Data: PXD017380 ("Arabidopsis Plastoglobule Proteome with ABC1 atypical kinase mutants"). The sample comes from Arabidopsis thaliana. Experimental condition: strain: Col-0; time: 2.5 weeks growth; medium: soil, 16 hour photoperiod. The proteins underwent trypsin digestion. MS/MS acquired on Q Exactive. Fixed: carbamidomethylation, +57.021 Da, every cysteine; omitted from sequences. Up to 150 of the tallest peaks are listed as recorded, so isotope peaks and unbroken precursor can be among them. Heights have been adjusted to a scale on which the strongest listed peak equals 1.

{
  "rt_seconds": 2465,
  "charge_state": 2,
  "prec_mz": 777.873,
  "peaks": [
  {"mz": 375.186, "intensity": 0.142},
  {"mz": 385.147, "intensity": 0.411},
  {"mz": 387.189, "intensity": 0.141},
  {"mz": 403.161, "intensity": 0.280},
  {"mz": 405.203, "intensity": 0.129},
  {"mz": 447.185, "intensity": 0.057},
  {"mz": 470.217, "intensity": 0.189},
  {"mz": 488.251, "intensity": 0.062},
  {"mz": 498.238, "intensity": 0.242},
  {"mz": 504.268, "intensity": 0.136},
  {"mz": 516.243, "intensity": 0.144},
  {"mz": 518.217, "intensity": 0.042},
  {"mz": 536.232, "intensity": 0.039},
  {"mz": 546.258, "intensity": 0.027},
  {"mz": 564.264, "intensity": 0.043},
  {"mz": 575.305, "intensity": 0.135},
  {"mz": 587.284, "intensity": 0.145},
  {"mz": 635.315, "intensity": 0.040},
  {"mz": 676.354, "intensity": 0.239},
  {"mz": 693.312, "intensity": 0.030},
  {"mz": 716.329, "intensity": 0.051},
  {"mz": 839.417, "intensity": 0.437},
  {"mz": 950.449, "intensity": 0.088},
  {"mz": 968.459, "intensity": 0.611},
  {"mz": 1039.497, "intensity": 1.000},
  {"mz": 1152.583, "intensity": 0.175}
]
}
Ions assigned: y3+ +EEK = 405.203, y4+ +V = 504.268, y5+ +A = 575.305, y6+ +T = 676.354, y7+ +Y = 839.417, y8+ +E = 968.459, y9+ +A = 1039.497, y10+ +L = 1152.583, b4+ = 403.161, b5+ +L = 516.243, b6+ +A = 587.284, b7+ +E = 716.329, y3-H2O+ = 387.189, y8-H2O+ = 950.449, b5-H2O+ = 498.238, a5+ = 488.251
Leading candidate: (pyro)-QFGSLAEYTAVEEK
Certainty: 0.99
Modified residues: cyclisation to pyroglutamate on the N-terminus; Calculated mass: 1553.7250 Da; Explained intensity: 80%; Backbone bonds with an ion: 8 of 13; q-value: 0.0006